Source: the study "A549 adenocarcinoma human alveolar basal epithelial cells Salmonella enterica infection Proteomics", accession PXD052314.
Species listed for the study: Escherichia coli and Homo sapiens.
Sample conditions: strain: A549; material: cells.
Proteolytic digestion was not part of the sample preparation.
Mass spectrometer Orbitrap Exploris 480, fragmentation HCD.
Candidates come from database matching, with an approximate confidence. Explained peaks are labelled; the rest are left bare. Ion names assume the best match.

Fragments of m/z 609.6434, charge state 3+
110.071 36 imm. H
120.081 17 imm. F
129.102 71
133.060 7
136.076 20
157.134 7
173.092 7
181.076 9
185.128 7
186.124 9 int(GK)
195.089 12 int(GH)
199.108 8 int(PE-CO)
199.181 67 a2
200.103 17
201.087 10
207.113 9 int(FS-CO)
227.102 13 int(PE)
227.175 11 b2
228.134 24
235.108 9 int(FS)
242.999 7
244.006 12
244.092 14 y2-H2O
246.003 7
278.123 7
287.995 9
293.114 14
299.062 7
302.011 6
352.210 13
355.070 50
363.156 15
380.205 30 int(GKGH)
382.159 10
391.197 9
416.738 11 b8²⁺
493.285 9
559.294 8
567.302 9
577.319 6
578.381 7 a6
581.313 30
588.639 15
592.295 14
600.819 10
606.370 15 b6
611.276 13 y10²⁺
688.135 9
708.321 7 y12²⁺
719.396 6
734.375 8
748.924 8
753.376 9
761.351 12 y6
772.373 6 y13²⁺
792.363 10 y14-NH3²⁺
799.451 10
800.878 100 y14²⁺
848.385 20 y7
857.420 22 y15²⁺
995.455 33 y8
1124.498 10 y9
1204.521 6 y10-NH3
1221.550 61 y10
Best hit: LIGKGHPEFSTNRQQD
Confidence: 99%
Competing matches: none
PTMs: none
Elemental formula: C78H123N25O26
Monoisotopic mass: 1825.9071 Da
Precursor error: +0.7 ppm
Matched intensity: 53%
Bond coverage: 9 of 15
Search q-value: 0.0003
Species: Homo sapiens
Precursor neutral mass: 1825.908 Da
Residues the ladder does not order: G5-H6, T11-D16